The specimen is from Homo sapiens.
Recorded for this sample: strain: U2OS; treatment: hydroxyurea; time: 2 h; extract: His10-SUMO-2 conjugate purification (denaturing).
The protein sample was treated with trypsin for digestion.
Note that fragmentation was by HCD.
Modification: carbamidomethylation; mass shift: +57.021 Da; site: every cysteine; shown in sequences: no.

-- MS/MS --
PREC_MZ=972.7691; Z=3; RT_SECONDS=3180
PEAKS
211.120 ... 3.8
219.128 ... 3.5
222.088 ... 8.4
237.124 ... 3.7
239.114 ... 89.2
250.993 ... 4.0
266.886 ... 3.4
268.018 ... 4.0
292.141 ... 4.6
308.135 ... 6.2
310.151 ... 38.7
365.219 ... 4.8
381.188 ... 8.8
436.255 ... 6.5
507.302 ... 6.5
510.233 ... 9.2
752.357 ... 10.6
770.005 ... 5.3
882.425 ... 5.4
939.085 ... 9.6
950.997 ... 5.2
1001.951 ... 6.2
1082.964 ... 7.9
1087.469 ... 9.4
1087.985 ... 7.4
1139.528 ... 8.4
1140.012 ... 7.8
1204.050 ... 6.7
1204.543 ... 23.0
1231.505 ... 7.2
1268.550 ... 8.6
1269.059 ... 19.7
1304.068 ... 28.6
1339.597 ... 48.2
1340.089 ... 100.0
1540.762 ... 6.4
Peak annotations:
mz,ion
365.22,y3 +FAK
436.26,y4 +A
1139.53,y10
1082.96,y18++
1204.05,y20++ +EL
1268.55,y21++ +E
1304.07,y22++ +A
1339.60,y23++ +A
939.09,y24+++ +H
239.11,b2 +TH
310.15,b3 +A
381.19,b4 +A
510.23,b5 +E
752.36,b7 +EL
292.14,b3-H2O
211.12,a2
1269.06,y21++ isotope
1340.09,y23++ isotope
Call: THAAEELYLCSECGRCFTHSAAFAK
ID confidence: 90%
Mass error: +2.2 ppm; Bond coverage: 9 of 24; From protein: Zinc finger protein 202 (ZNF202, O95125); Neutral mass: 2915.285 Da; Residues whose order the peaks leave open: E6-L7, Y8-R15, C16-A21, F23-K25